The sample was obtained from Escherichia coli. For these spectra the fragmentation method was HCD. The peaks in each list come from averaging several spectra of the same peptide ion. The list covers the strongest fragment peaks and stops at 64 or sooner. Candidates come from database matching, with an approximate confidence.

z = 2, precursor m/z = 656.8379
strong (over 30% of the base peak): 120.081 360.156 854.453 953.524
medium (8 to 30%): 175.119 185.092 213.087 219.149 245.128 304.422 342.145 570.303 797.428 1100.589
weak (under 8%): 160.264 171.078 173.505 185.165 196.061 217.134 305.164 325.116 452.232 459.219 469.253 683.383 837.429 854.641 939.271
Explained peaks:
immonium F	120.081
y1	175.119
a2	185.092
b2	213.087
int PF-CO	217.134
int PF	245.128
y2-NH3	305.164
b3-H2O	342.145
b3	360.156
y3-NH3	452.232
b4	459.219
y3	469.253
y4	570.303
y5	683.383
y6	797.428
y7-NH3	837.429
y7	854.453
y8	953.524
y9	1100.589
Candidate sequences:
#1 DPFVGNLTFFR (near certain)
Monoisotopic mass: 1311.6612 Da; Protein: Elongation factor G (fusA, P0A6M8); Position in protein: 327-337; Taxon: Escherichia coli; Order taken from the database: D1-P2